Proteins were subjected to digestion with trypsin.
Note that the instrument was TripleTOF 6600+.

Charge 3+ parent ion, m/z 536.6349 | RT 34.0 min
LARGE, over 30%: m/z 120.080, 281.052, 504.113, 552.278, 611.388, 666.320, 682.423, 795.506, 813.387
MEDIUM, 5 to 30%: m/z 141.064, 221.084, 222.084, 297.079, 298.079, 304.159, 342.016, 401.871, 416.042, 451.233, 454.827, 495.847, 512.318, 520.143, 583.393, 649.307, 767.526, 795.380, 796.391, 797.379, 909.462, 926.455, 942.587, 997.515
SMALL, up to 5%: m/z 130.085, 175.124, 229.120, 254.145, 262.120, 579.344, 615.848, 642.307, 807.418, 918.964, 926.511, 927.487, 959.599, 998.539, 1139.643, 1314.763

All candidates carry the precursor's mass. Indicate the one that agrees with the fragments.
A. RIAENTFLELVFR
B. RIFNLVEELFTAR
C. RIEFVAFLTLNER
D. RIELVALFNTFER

D
Matched b and y ions: 0 for A, 0 for B, 1 for C and 12 for D.

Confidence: secure
Fragment assignments: 304.16 y2+, 451.23 y3+, 552.28 y4+, 666.32 y5+, 813.39 y6+, 997.52 y8+, 512.32 b4+, 611.39 b5+, 682.42 b6+, 795.51 b7+, 942.59 b8+, 579.34 b10++, 795.38 y6-H2O+, 1139.64 b10-H2O+, 583.39 a5+, 262.12 int. FN, 120.08 immonium F